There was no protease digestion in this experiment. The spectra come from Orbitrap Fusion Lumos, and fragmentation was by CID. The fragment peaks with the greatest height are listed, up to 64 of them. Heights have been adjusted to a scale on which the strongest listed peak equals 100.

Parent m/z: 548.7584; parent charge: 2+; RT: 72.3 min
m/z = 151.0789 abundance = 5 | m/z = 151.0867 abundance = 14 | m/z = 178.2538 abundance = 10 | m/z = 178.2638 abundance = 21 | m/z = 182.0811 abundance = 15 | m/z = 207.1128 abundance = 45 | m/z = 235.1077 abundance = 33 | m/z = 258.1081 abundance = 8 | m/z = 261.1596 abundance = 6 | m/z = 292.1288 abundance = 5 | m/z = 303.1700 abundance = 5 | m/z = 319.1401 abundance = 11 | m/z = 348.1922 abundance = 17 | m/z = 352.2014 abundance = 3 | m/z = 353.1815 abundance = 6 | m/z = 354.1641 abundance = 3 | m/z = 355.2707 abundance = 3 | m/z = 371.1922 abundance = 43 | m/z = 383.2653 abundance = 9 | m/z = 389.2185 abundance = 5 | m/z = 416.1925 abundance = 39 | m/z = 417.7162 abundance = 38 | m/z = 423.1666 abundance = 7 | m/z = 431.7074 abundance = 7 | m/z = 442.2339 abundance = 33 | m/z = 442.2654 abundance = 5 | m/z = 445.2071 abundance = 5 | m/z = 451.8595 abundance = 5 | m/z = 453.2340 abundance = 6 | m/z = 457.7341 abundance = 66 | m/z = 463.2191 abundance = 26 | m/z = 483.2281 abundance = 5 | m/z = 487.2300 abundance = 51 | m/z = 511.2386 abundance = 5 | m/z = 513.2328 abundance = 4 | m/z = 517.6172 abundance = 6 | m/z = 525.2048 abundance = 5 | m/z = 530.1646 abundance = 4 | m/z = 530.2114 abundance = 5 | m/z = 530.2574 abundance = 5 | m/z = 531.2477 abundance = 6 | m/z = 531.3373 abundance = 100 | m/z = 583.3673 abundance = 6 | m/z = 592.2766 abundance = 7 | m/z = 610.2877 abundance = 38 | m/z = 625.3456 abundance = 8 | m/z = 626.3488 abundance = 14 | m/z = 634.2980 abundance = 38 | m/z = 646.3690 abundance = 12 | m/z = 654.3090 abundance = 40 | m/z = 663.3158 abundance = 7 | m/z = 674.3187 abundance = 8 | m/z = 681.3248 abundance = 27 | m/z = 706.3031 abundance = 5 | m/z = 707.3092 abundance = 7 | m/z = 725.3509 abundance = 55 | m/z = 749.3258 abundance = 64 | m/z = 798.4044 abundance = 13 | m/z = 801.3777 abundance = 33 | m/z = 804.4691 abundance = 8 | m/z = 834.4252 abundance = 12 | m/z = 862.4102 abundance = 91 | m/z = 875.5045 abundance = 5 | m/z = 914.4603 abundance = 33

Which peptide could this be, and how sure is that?
SFLDFAPHY (0.99)

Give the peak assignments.
y1 at 182.0811 | a2 at 207.1128 | b2 at 235.1077 | int FL at 261.1596 | y2 at 319.1401 | b3 at 348.1922 | y3 at 416.1925 | y7++ at 431.7074 | b4-H2O at 445.2071 | b4 at 463.2191 | y4 at 487.2300 | b5-H2O at 592.2766 | b5 at 610.2877 | y5 at 634.2980 | b6-H2O at 663.3158 | b6 at 681.3248 | y6 at 749.3258 | y7 at 862.4102
Probably mixed in: QEIPGEFIY [z=2] - b2 at 258.1081 | b3 at 371.1922 | y3 at 442.2339 | b6 at 654.3090 | y6 at 725.3509 | b7 at 801.3777 | b8 at 914.4603